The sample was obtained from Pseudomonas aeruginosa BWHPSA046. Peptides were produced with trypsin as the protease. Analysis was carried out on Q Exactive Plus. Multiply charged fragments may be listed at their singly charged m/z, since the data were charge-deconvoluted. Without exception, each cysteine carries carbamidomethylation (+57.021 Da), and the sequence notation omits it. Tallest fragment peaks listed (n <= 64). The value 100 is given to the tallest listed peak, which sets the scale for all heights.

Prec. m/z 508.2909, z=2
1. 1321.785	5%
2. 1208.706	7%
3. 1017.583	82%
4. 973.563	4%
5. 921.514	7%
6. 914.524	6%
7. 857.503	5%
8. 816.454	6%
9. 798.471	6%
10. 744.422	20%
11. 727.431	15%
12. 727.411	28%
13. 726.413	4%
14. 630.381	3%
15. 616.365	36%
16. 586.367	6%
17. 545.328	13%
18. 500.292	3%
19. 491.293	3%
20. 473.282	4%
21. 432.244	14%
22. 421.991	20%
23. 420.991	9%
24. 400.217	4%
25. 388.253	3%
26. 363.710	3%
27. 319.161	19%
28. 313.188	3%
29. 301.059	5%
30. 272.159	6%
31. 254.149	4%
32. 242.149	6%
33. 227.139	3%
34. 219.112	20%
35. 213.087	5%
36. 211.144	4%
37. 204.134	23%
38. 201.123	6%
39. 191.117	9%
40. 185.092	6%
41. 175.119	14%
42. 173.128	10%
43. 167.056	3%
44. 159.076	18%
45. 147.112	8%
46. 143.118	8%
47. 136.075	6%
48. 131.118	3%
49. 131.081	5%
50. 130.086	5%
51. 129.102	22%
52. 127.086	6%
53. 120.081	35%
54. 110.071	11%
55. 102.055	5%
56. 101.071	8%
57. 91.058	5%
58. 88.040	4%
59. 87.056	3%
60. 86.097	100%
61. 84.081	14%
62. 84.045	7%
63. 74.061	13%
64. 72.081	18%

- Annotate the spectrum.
  147.11: y1 +K, 204.13: y2 +G, 319.16: y3 +D, 432.24: y4 +L, 545.33: y5 +L, 616.37: y6 +A, 744.42: y7 +Q, 857.50: y8 +L, 914.52: y9 +G, 159.08: b2 +TG, 272.16: b3 +L, 400.22: b4 +Q, 129.10: y1-H2O, 130.09: y1-NH3, 726.41: y7-H2O, 363.71: y7-H2O++, 254.15: b3-H2O, 74.06: a1, 131.08: a2, 242.15: int(LQ), 313.19: int(LQA), 84.05: Imm-Q-NH3, 84.08: Imm-K-NH3, 86.10: Imm-L/I, 88.04: Imm-D, 101.07: Imm-Q

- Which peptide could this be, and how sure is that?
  {"TGLQALLDGK": "very high"}

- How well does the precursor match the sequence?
  By calculation the m/z is 508.2928, which means an error of -3.7 ppm.

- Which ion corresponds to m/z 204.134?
  Identity of m/z 204.134: y2 - the last 2 residues (GK), charge 1+.

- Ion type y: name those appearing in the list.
  y1, y2, y3, y4, y5, y6, y7, y8 and y9.

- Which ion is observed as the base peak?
  m/z 86.097: Imm-L/I, the immonium ion of leucine or isoleucine.